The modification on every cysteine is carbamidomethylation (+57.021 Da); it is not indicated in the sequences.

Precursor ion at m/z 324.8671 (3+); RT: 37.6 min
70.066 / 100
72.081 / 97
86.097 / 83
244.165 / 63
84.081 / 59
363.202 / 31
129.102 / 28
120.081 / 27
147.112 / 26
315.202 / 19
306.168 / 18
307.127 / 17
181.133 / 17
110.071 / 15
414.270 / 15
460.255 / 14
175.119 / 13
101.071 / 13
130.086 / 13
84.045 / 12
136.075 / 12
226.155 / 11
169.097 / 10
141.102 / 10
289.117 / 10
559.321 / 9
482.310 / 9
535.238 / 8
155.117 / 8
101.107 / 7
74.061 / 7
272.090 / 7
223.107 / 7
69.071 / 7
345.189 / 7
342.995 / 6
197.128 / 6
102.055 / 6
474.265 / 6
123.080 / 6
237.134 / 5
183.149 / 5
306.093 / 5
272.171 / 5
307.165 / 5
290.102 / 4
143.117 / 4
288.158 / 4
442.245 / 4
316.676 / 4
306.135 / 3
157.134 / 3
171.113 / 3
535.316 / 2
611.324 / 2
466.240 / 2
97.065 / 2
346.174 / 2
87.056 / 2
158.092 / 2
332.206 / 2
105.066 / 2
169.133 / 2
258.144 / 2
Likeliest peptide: KYAPVVAPK
Confidence: 99%
PTMs: none
Calculated monoisotopic mass: 971.5804 Da
Precursor mass error: -1.0 ppm
Taxon: Mus musculus
Measured neutral mass: 971.579 Da
Residues the ladder does not order: K1-A3
Peak annotations:
70.066 / 100 [imm. P]
72.081 / 97 [imm. V]
86.097 / 83 [unassigned]
244.165 / 63 [y2]
84.081 / 59 [imm. K-17]
363.202 / 31 [b3]
129.102 / 28 [y1-18]
120.081 / 27 [unassigned]
147.112 / 26 [y1]
315.202 / 19 [y3]
306.168 / 18 [unassigned]
307.127 / 17 [unassigned]
181.133 / 17 [unassigned]
110.071 / 15 [unassigned]
414.270 / 15 [y4]
460.255 / 14 [b4]
175.119 / 13 [unassigned]
101.071 / 13 [unassigned]
130.086 / 13 [y1-17]
84.045 / 12 [unassigned]
136.075 / 12 [imm. Y]
226.155 / 11 [y2-18]
169.097 / 10 [int(AP)]
141.102 / 10 [int(AP-28)]
289.117 / 10 [unassigned]
559.321 / 9 [b5]
482.310 / 9 [unassigned]
535.238 / 8 [unassigned]
155.117 / 8 [unassigned]
101.107 / 7 [a1]
74.061 / 7 [y1(2+)]
272.090 / 7 [unassigned]
223.107 / 7 [unassigned]
69.071 / 7 [unassigned]
345.189 / 7 [b3-18]
342.995 / 6 [unassigned]
197.128 / 6 [int(PV)]
102.055 / 6 [unassigned]
474.265 / 6 [unassigned]
123.080 / 6 [unassigned]
237.134 / 5 [unassigned]
183.149 / 5 [unassigned]
306.093 / 5 [unassigned]
272.171 / 5 [unassigned]
307.165 / 5 [unassigned]
290.102 / 4 [unassigned]
143.117 / 4 [int(VA-28)]
288.158 / 4 [unassigned]
442.245 / 4 [b4-18]
316.676 / 4 [unassigned]
306.135 / 3 [unassigned]
157.134 / 3 [unassigned]
171.113 / 3 [int(VA)]
535.316 / 2 [unassigned]
611.324 / 2 [unassigned]
466.240 / 2 [unassigned]
97.065 / 2 [unassigned]
346.174 / 2 [b3-17]
87.056 / 2 [unassigned]
158.092 / 2 [unassigned]
332.206 / 2 [unassigned]
105.066 / 2 [unassigned]
169.133 / 2 [int(PV-28)]
258.144 / 2 [unassigned]

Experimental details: The sample comes from Mus musculus. Sample conditions: strain: Pkd1 flox/flox; Pax8rtTA; TetOCre; material: primary kidney cell culture; extract: anti-Anks3 immunoprecipitate, 75 kDa gel band. The digestion used trypsin. MS instrument: Q Exactive Plus.